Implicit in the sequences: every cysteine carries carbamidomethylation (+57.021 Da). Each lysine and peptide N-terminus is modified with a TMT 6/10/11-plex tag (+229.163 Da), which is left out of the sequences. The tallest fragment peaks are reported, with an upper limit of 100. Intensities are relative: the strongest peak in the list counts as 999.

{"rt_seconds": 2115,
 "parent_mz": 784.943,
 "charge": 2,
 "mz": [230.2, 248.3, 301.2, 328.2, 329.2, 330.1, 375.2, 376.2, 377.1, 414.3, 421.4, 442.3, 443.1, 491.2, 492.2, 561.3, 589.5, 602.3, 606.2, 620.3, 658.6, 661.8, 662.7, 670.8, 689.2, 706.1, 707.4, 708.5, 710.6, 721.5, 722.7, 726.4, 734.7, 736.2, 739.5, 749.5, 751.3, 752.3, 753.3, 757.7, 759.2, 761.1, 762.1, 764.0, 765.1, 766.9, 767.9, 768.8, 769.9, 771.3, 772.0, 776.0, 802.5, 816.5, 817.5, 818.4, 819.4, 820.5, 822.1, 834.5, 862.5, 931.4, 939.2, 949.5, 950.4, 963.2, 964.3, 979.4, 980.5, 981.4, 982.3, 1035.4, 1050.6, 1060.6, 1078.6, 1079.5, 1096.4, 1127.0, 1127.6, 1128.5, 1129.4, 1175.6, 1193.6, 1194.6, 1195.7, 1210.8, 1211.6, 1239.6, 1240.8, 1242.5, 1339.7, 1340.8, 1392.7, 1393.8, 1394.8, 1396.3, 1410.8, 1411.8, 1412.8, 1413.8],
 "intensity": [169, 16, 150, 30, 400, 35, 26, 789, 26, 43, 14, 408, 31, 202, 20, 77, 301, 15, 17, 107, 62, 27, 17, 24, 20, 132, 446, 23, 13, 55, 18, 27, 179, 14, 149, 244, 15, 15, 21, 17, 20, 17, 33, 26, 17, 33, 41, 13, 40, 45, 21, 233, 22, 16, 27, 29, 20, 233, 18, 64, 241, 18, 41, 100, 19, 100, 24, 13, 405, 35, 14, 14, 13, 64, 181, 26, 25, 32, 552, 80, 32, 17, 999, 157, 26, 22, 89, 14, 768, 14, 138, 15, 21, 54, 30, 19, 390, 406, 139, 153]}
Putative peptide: VLFCLSEDK (near certain)
Modifications: only the fixed ones
Formula: C65[13C]8H119N13[15N]2O20S
Theoretical neutral mass: 1567.8686 Da
Explained intensity: 69%
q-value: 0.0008
Protein match: Cofilin-1 (CFL1, P23528)
Protein positions: 36-44
Species: Homo sapiens
Measured neutral mass: 1567.871 Da
Termini: one end was not made by the enzyme
Assigned peaks: 376.2 is y1 | 491.2 is y2 | 620.3 is y3 | 707.4 is y4 | 820.5 is y5 | 980.5 is y6 | 1127.6 is y7 | 1240.8 is y8 | 329.2 is b1 | 442.3 is b2 | 589.5 is b3 | 749.5 is b4 | 862.5 is b5 | 949.5 is b6 | 1078.6 is b7 | 1193.6 is b8 | 802.5 is y5-H2O | 1060.6 is b7-H2O | 301.2 is a1 | 414.3 is a2 | 561.3 is a3 | 721.5 is a4 | 834.5 is a5 | 776.0 is prec-H2O(2+) | 377.1 is y1 isotope | 443.1 is b2 isotope | 492.2 is y2 isotope | 708.5 is y4 isotope | 950.4 is b6 isotope | 981.4 is y6 isotope | 1079.5 is b7 isotope | 1128.5 is y7 isotope | 1194.6 is b8 isotope

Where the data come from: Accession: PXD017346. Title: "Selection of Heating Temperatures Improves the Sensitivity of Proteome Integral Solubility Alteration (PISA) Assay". Species: Homo sapiens. Conditions of this sample: material: cell line lysate. The digesting enzyme was trypsin. Mass spectrometer Orbitrap Fusion, fragmentation CID. Fragment tolerance: 0.5 m/z.